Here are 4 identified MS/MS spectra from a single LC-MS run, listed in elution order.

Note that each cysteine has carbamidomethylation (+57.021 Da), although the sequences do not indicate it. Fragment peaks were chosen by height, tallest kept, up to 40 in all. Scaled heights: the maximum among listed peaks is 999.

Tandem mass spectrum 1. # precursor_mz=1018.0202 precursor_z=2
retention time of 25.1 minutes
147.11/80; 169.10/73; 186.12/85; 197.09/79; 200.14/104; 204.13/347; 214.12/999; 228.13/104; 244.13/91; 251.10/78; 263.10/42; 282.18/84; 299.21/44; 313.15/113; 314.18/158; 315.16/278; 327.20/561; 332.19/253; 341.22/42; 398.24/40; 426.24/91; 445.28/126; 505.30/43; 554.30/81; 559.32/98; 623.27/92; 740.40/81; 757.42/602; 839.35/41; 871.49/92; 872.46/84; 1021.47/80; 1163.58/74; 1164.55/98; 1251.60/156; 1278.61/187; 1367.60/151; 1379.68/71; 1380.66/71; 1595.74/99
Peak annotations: 147.11 (y1+ +K), 204.13 (y2+ +G), 332.19 (y3+ +Q), 445.28 (y4+ +I), 559.32 (y5+ +N), 757.42 (y7+ +PT), 872.46 (y8+ +D), 1164.55 (y10+ +YE), 1251.60 (y11+ +S), 1379.68 (y12+ +K), 1595.74 (y14+ +TD), 214.12 (b2+ +VN), 327.20 (b3+ +I), 871.49 (b8+), 1163.58 (b10+ +YE), 1278.61 (b11+ +D), 314.18 (y3-H2O+), 315.16 (y3-NH3+), 740.40 (y7-NH3+), 197.09 (b2-NH3+), 186.12 (a2+), 299.21 (a3+), 200.14 (int(NI-CO)), 228.13 (int(NI)), 244.13 (int(DK)), 251.10 (int(SY)), 313.15 (int(PTN)), 341.22 (int(NIL)), 426.24 (int(PTNI))
Shortlist:
* VNILTDKSYEDPTNIQGK (0.99)
PTMs: none
Bond coverage: 13 of 17
Order not fixed by the main ion series: V1-N2, T5-D6, Y9-E10, P12-T13

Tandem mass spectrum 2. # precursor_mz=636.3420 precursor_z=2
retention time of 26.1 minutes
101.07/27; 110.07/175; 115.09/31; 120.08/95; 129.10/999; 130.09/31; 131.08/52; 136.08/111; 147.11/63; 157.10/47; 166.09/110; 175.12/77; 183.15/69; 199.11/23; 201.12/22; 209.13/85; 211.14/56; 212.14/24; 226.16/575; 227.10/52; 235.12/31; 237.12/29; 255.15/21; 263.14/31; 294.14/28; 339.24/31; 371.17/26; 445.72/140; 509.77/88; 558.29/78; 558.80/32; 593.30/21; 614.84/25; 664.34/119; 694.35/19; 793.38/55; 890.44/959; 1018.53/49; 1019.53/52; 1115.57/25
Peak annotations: 175.12 (y1+ +R), 593.30 (y5+), 664.34 (y6+ +A), 793.38 (y7+ +E), 890.44 (y8+ +P), 445.72 (y8++), 1018.53 (y9+ +K), 509.77 (y9++), 1115.57 (y10+ +P), 558.29 (y10++), 157.10 (b1+ +[+43.0058]-I), 255.15 (y2-NH3+), 129.10 (a1+), 226.16 (a2+), 199.11 (int(PE-CO)), 227.10 (int(PE)), 120.08 (immonium F), 1019.53 (y9+ isotope)
Shortlist:
* [+43.0058]-IPKPEASFSPR (0.99)
PTMs: carbamylation on the N-terminus
Bond coverage: 7 of 10
Order not fixed by the main ion series: S7-P10

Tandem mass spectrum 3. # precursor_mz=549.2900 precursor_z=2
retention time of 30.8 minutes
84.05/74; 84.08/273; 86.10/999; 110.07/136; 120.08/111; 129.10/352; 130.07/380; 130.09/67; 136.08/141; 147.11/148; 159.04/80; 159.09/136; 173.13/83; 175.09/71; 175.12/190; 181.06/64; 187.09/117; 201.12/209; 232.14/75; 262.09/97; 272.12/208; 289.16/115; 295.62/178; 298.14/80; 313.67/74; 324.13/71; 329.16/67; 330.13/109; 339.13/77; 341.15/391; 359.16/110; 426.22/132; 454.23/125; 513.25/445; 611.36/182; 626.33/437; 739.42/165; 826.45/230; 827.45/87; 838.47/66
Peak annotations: 175.12 (y1+ +R), 232.14 (y2+ +G), 289.16 (y3+ +G), 426.22 (y4+ +H), 513.25 (y5+ +S), 626.33 (y6+ +L), 313.67 (y6++), 739.42 (y7+ +L), 826.45 (y8+ +S), 159.04 (b1+ +[+43.0058]-D), 272.12 (b2+ +L), 359.16 (b3+ +S), 341.15 (b3-H2O+), 454.23 (b4-H2O+), 173.13 (int(LS-CO)), 201.12 (int(LS)), 86.10 (immonium L/I), 110.07 (immonium H)
Shortlist:
* [+43.0058]-DLSLLSHGGR (0.99)
PTMs: carbamylation on the N-terminus
Bond coverage: 9 of 9
Order not fixed by the main ion series: none

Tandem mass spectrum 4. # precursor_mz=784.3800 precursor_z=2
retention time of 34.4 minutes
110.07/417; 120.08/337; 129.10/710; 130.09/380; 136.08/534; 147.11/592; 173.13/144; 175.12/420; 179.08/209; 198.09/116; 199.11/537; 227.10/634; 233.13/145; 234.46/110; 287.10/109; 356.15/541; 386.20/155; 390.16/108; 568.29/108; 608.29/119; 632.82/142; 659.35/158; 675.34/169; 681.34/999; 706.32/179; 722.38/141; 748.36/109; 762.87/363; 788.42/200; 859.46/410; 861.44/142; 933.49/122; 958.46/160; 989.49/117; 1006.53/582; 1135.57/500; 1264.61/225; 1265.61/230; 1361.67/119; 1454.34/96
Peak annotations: 147.11 (y1+ +K), 675.34 (y5+), 788.42 (y6+ +L), 859.46 (y7+ +A), 1006.53 (y8+ +F), 1135.57 (y9+ +E), 568.29 (y9++), 1264.61 (y10+ +E), 632.82 (y10++), 1361.67 (y11+ +P), 681.34 (y11++), 129.10 (y1-H2O+), 130.09 (y1-NH3+), 386.20 (y3-H2O+), 179.08 (a1+), 199.11 (int(PE-CO)), 227.10 (int(PE)), 356.15 (int(PEE)), 120.08 (immonium F), 136.08 (immonium Y), 1265.61 (y10+ isotope)
Shortlist:
* [+43.0058]-YPEEFALRDQEK (0.90)
PTMs: carbamylation on the N-terminus
Bond coverage: 8 of 11
Order not fixed by the main ion series: R8-E11

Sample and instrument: Taxon: Homo sapiens. Conditions of this sample: material: lung tissue; clinical group: adjacent non-tumor lung; method: label-free LC-MS/MS, Q Exactive, basic reversed-phase fractionation; fraction: bRPLC fraction 03. Protein digestion was performed with trypsin. These are HCD spectra.